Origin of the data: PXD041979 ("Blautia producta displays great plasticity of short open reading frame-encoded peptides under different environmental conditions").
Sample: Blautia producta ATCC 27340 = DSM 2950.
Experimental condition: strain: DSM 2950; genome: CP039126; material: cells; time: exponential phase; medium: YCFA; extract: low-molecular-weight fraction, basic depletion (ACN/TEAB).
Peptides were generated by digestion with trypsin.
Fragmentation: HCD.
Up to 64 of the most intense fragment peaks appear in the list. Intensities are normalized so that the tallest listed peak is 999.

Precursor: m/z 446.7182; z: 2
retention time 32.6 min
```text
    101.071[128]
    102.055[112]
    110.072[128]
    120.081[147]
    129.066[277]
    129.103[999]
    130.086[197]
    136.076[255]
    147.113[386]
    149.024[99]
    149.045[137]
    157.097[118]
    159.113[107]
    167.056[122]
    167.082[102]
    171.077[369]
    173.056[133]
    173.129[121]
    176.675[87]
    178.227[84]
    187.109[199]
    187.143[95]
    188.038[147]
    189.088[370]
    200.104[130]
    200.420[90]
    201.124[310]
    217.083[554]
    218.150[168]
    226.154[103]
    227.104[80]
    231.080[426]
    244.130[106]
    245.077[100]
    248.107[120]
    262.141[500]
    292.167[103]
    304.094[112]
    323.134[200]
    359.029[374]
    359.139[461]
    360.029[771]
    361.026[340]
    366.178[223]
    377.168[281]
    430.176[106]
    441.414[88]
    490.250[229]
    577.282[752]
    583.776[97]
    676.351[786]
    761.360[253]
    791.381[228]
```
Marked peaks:
  147.113 y1
  262.141 y2
  377.168 y3
  490.250 y4
  577.282 y5
  676.351 y6
  791.381 y7
  217.083 b2
  129.103 y1-H2O
  130.086 y1-NH3
  244.130 y2-H2O
  189.088 a2
Peptide: TDVSLDDK
Probability: 99%
Competing matches: -
Elemental formula: C36H61N9O17 | Theoretical neutral mass: 891.4185 Da | Intensity explained: 41% | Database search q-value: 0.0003 | Source protein: Copper-exporting P-type ATPase (GXM18_23625, A0ABX6JHA8) | Residues the ladder does not order: none